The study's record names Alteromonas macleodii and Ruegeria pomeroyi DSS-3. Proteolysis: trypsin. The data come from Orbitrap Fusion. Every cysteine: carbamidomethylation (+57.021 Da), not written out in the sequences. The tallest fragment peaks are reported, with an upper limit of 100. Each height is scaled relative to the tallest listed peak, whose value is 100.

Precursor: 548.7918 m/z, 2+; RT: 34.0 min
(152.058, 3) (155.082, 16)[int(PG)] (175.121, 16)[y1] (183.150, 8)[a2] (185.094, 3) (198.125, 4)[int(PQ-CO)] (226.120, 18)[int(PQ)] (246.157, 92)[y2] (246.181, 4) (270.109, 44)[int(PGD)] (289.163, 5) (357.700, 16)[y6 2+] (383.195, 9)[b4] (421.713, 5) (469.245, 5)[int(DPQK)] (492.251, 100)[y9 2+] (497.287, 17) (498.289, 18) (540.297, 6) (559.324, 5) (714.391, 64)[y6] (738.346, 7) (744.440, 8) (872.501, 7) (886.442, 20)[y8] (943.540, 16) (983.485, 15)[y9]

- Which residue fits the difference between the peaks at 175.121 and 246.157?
  The distance between the peaks is 71.036, which fits the residue mass of alanine (A), 71.037.

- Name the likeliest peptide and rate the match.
  IPGDPQKDAR
Conf.: very high, 99%

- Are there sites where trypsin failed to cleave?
  1: after K7.

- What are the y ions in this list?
  y1, y2, y6, y8 and y9.

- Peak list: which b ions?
  b4.